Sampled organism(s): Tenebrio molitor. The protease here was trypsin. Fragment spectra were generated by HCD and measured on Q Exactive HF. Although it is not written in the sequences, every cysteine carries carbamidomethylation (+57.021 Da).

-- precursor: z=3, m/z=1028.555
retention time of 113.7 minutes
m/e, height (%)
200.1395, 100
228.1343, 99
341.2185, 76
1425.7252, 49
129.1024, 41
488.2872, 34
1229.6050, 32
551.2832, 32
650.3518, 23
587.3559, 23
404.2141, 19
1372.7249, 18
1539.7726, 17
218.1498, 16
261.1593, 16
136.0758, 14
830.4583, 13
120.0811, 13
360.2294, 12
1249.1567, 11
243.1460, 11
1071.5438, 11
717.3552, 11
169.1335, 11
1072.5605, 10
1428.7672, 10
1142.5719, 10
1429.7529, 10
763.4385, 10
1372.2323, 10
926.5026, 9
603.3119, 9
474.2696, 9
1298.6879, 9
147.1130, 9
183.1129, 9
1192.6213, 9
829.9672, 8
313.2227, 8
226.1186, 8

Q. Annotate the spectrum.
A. 147.1130 (y1), 218.1498 (y2), 404.2141 (y4), 551.2832 (y5), 650.3518 (y6), 763.4385 (y7), 926.5026 (y8), 1142.5719 (y10), 1229.6050 (y11), 1425.7252 (y13), 1539.7726 (y14), 1071.5438 (y19 2+), 1192.6213 (y21 2+), 1249.1567 (y22 2+), 1298.6879 (y23 2+), 1372.2323 (y24 2+), 1428.7672 (y25 2+), 228.1343 (b2), 341.2185 (b3), 488.2872 (b4), 587.3559 (b5), 829.9672 (b14 2+), 129.1024 (y1-H2O), 200.1395 (a2), 313.2227 (a3), 243.1460 (internal NK), 261.1593 (internal LF), 360.2294 (internal LFV), 474.2696 (internal FVIN), 603.3119 (internal PDVYK), 717.3552 (internal PDVYKN), 120.0811 (imm. F), 136.0758 (imm. Y), 1372.7249 (y24 2+ isotope)

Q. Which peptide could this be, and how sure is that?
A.
#1 NILFVINKPDVYKNPVSDTYIVFGEAK (prob. 99%)

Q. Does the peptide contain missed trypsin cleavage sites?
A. The chain stayed uncut after K13, which makes 1.